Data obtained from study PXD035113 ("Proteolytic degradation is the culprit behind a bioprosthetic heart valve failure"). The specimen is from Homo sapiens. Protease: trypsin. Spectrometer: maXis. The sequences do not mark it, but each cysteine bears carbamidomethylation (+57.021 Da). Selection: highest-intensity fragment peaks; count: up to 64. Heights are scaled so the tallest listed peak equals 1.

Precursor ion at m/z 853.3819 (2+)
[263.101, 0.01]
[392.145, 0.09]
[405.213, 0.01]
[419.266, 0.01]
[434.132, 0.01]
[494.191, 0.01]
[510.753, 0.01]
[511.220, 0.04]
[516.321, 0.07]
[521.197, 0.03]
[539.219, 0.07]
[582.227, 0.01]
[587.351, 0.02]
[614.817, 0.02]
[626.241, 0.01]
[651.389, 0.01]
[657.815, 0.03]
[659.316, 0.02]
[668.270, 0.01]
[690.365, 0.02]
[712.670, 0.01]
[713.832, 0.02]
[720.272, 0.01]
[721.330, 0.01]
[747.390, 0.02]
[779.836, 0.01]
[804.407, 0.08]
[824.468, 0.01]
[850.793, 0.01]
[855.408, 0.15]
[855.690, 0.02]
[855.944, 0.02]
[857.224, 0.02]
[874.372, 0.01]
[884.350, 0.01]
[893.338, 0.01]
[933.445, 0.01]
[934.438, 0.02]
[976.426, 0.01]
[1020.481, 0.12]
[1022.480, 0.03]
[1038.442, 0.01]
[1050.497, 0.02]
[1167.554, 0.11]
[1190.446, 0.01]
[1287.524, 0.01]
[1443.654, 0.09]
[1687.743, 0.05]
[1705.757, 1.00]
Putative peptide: FDEFFSEGCAPGSKK (confidence 99%)
Mods: only the fixed ones; Theoretical neutral mass: 1704.7454 Da; Precursor error: +2.3 ppm; Share of listed intensity explained: 77%; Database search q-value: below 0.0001; Protein match: Serotransferrin (TF, P02787); Stretches of unproven order: G12-K15
Fragment annotation: b2 at 263.101 | b3 at 392.145 | y4 at 419.266 | a4 at 511.220 | y5 at 516.321 | b4-H2O at 521.197 | b4 at 539.219 | y6 at 587.351 | y12^2+ at 657.815 | b5-H2O at 668.270 | y13-NH3^2+ at 713.832 | y7 at 747.390 | y14^2+ at 779.836 | y8 at 804.407 | b7-H2O at 884.350 | y9 at 933.445 | y10 at 1020.481 | y11 at 1167.554 | b10 at 1190.446 | b11 at 1287.524 | y13 at 1443.654 | p at 1705.757